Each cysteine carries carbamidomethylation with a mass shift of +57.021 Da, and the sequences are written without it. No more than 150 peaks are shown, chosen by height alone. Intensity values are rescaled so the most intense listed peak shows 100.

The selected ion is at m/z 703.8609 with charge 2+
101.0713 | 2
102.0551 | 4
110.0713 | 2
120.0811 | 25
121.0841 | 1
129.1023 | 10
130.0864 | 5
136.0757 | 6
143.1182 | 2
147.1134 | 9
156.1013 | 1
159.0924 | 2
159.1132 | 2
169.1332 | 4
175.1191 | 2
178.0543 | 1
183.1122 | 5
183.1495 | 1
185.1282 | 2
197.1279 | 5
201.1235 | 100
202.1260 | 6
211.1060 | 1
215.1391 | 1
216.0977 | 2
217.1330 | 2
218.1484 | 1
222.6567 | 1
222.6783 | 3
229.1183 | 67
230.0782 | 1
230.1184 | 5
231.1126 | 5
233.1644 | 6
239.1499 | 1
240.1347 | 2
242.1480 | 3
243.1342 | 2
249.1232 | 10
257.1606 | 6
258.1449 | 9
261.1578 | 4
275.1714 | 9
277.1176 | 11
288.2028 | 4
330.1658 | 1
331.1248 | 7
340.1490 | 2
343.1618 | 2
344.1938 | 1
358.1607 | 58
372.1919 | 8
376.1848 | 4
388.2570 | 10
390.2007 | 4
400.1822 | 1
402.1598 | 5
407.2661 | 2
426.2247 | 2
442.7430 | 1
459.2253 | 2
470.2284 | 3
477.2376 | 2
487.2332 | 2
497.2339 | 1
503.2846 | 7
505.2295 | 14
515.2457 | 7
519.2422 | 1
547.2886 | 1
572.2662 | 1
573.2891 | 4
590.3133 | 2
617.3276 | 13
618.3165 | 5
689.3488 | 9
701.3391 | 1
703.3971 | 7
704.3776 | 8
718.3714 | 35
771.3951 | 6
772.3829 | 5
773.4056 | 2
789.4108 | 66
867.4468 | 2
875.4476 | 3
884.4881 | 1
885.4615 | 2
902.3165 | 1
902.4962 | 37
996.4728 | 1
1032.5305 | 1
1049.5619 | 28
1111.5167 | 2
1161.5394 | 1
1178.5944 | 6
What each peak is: a2+ at 201.1235; b2+ at 229.1183; y7+ at 789.4108; b3+ at 358.1607; y8+ at 902.4962; y6+ at 718.3714; y9+ at 1049.5619; F immonium at 120.0811; b4+ at 505.2295; y5+ at 617.3276; int. EF at 277.1176; y1-H2O+ at 129.1023; y3+ at 388.2570; int. EF-CO at 249.1232; y2+ at 275.1714; y2-NH3+ at 258.1449; y1+ at 147.1134; b6+ at 689.3488; int. LEF-H2O at 372.1919; y4+ at 503.2846; int. TND at 331.1248; y2-H2O+ at 257.1606; y10+ at 1178.5944; a2+ iso1 at 202.1260; y7-H2O+ at 771.3951; int. FL-CO at 233.1644; b5+ at 618.3165; int. ATND at 402.1598; y1-NH3+ at 130.0864; b7-H2O+ at 772.3829; int. LEF at 390.2007; int. FL at 261.1578; E immonium at 102.0551; int. LQ at 242.1480; y8-NH3+ at 885.4615; int. LE at 243.1342; b3-H2O+ at 340.1490; Q immonium at 101.0713; int. TN at 216.0977; int. LA at 185.1282; int. NDL at 343.1618; a4+ at 477.2376; y9-NH3+ at 1032.5305; int. ND at 230.0782; int. LE-CO at 215.1391; y8-H2O+ at 884.4881; a3+ at 330.1658; y6-NH3+ at 701.3391; b2-H2O+ at 211.1060; y8-H2O++ at 442.7430; F immonium iso1 at 121.0841
Best candidate: DLEFLATNDLQK
Probability correct: 0.99
Molecular formula: C62H99N15O22
Calculated mass: 1405.7089 Da
Precursor mass error: -1.2 ppm
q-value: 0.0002
Observed mass: 1405.707 Da
Residues whose order the peaks leave open: D1-L2

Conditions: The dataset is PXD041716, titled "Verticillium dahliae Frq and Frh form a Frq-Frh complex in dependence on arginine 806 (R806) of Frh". Derived from Verticillium dahliae JR2. Experimental condition: strain: JR2; material: mycelium; medium: simulated xylem medium; time: 2 days; extract: GFP pull-down eluate. For digestion, trypsin was used. Source instrument: Q Exactive HF. Fragments with a clear isotope pattern were recalculated as singly charged ions.